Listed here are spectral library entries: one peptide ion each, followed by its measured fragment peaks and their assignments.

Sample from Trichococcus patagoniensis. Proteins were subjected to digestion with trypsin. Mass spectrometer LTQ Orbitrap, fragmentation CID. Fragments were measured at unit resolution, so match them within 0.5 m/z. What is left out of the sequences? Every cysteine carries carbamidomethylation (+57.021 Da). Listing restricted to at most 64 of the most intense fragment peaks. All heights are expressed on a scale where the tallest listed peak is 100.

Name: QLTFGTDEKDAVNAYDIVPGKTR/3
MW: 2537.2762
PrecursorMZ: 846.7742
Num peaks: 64
427.28 8
550.59 12
557.64 14
558.36 100 y5
559.56 11 y5+i
560.27 11 y10²⁺
573.89 8
600.00 8
617.33 9 y11²⁺
656.97 17
657.62 18
682.49 8
701.25 12 b13-H2O²⁺
702.44 14 y13²⁺
716.45 8
728.31 11
729.01 8
737.20 53 b14-H2O²⁺ or b14-NH3²⁺
737.95 21
746.04 23 b14²⁺
760.23 23 y14²⁺
763.21 12 b7
766.62 12 y21³⁺
770.45 22 y7
818.80 13
824.23 32 y15²⁺
825.10 11
826.44 12
828.70 12
829.77 23
834.94 89
835.79 17
837.50 16
867.30 10
875.28 9 b8-NH3
875.90 20 b16-H2O²⁺
884.77 19 b16²⁺
885.46 27 y8
888.54 27 y16²⁺
889.45 16
932.77 32 b17-H2O²⁺ or b17-NH3²⁺
945.95 21 y17²⁺
973.15 8
981.74 32
996.59 13 y18²⁺
1025.32 27 y19²⁺
1026.39 8
1048.14 19
1049.23 14
1098.51 27 y20²⁺
1118.35 9 b10-NH3
1119.26 23
1140.70 12
1148.11 9
1149.00 66 y21²⁺
1149.82 37
1189.24 16
1190.12 9
1205.64 8 y22²⁺
1288.37 16
1311.27 9
1412.33 13
1751.49 13
1768.45 9
Confidence: secure, 99%